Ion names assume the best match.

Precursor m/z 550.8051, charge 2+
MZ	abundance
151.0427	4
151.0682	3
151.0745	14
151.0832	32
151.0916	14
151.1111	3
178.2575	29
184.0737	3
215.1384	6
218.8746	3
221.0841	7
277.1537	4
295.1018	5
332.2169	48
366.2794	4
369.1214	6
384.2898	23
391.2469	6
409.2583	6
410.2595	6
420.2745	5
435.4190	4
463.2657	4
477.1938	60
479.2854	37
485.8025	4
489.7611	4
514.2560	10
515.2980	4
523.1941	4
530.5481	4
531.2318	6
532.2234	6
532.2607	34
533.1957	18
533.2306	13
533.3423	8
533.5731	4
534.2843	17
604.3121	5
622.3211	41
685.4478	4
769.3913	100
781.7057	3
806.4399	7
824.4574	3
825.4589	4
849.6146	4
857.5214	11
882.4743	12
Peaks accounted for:
y3: 332.2169
y4: 479.2854
y7: 824.4574
b2: 277.1537
b5: 622.3211
b6: 769.3913
b7: 882.4743
y7-H2O: 806.4399
b5-H2O: 604.3121
y7 13C: 825.4589
Best match: YLPTFFLTV
Posterior probability: 0.95
Alternative assignments: n/a
Modified residues: none
Precursor error: +0.2 ppm
Explained intensity: 39%
Neutral mass: 1099.596 Da

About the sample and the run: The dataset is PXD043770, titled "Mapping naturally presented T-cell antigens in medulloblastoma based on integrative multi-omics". Source species: Homo sapiens. Recorded for this sample: material: brain tumor tissue; clinical group: medulloblastoma; extract: HLA class I immunoprecipitation (W6/32). These are peptides measured without any protease digest. Spectra were acquired by CID fragmentation; the instrument was Orbitrap Fusion Lumos.